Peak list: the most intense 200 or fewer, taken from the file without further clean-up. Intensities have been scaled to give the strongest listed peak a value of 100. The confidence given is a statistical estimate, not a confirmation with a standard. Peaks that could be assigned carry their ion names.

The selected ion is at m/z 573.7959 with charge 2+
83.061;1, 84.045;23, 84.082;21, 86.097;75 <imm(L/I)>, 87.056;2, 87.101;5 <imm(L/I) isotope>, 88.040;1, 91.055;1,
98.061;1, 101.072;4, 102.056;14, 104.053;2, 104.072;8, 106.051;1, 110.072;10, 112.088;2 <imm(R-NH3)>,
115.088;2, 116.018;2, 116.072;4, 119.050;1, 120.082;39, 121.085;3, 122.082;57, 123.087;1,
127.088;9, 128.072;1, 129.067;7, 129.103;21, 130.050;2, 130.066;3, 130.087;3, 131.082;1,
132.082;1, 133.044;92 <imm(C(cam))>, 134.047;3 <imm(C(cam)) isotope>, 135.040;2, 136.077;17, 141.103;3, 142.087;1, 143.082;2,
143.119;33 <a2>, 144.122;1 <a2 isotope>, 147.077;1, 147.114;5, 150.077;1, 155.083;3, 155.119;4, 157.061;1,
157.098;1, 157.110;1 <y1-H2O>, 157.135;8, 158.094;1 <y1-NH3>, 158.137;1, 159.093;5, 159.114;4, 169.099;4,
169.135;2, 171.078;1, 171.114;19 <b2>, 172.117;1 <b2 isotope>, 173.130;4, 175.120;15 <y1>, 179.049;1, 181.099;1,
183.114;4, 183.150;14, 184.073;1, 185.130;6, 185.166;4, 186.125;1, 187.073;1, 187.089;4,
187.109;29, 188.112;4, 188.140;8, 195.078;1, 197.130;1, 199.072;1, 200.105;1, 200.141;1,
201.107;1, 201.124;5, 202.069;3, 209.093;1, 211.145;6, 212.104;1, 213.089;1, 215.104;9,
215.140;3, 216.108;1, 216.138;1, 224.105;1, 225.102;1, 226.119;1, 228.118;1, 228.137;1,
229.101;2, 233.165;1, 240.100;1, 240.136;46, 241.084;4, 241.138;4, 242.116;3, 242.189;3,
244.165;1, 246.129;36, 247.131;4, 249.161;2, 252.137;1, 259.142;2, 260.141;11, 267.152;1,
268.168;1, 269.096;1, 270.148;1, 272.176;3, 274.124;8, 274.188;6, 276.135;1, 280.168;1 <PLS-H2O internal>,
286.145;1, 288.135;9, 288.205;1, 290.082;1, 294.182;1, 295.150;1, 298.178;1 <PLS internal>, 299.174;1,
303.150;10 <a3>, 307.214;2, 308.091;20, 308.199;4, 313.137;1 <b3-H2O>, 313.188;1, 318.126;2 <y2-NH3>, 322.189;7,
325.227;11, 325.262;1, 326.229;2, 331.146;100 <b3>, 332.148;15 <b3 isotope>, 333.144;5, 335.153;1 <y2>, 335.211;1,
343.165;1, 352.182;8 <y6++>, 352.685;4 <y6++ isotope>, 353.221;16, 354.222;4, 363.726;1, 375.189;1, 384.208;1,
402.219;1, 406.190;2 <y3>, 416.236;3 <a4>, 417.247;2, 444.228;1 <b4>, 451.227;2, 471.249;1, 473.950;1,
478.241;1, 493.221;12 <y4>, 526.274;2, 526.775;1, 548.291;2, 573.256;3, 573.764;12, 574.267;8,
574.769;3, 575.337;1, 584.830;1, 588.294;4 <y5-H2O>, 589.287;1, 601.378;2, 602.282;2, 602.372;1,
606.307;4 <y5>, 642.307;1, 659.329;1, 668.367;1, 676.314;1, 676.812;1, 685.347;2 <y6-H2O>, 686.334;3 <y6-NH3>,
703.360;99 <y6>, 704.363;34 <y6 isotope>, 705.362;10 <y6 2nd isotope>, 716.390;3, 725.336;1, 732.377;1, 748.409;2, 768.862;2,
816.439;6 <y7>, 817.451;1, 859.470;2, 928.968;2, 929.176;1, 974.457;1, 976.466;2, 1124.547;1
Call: GLC[Carbamidomethyl]IPLSAC[Carbamidomethyl]R
Estimated probability: 0.99
Modifications: carbamidomethylation on C3 and carbamidomethylation on C9 | Elemental formula: C47H83N15O14S2 | Monoisotopic mass: 1145.5685 Da | Precursor error: +7.6 ppm | Explained intensity: 43%

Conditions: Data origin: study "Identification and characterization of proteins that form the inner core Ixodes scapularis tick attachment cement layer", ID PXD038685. The study's record names Ixodes scapularis and Oryctolagus cuniculus. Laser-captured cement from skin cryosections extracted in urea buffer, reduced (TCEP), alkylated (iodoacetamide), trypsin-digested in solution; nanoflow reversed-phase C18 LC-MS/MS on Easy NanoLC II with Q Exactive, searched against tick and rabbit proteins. The sample: extract: urea protein extract, trypsin digest. Proteolysis: trypsin. Which instrument? Q Exactive HF.